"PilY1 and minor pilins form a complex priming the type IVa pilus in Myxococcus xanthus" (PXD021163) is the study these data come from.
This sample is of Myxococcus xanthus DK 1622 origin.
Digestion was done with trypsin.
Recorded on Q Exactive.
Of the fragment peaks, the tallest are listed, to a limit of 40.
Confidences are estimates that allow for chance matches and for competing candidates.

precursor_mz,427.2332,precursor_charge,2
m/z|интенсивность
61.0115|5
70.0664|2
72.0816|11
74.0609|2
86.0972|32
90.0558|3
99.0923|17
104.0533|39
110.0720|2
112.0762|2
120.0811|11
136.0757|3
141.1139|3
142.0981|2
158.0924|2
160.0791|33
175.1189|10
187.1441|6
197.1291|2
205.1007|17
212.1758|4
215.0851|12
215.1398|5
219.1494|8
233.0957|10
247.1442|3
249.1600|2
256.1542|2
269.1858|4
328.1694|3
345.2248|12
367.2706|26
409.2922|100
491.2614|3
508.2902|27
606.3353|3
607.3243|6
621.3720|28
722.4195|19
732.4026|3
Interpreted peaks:
  175.12 y1 +R
  345.22 y3 +GL
  508.29 y4 +Y
  621.37 y5 +L
  722.42 y6 +T
  233.10 b2 +MT
  158.09 y1-NH3
  491.26 y4-NH3
  215.09 b2-H2O
  328.17 b3-H2O
  205.10 a2
  187.14 TL-CO internal
  197.13 TL-H2O internal
  215.14 TL internal
  74.06 immonium T
  86.10 immonium L/I
  104.05 immonium M
  136.08 immonium Y
Plausible peptides:
* MTLYGLR (99%)
Calculated monoisotopic mass: 852.4528 Da; Error: -1.1 ppm; Explained intensity: 48%; Bonds covered: 5 of 6; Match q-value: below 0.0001